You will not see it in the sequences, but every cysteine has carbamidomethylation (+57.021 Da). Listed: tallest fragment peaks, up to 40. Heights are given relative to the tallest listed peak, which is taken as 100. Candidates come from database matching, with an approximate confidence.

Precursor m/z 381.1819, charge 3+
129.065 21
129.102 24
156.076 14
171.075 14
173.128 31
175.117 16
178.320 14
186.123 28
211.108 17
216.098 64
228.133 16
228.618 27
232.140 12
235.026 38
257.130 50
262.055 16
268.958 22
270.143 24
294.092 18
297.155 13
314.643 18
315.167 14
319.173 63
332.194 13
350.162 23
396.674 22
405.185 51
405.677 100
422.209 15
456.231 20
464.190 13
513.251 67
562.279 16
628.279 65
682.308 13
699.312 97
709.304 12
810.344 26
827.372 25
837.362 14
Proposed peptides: {"TNVQADGHSGR": "99%"}
Modifications: none | Molecular formula: C44H72N18O18 | Backbone bonds with an ion: 9 of 10 | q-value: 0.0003 | Order not shown by the fragments: T1-N2
Fragment ions:
405.677 → y8-NH3^2+
699.312 → y7
513.251 → y5
628.279 → y6
216.098 → b2
319.173 → y3
405.185 → y8-H2O^2+
257.130 → y5^2+
228.618 → y4^2+
810.344 → y8-NH3
827.372 → y8
350.162 → y7^2+
456.231 → y4
314.643 → y6^2+
228.133 → int VQ
175.117 → y1
315.167 → b3
297.155 → b3-H2O
232.140 → y2

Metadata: Proteins were subjected to digestion with trypsin. Acquisition: HCD on LTQ Orbitrap Elite.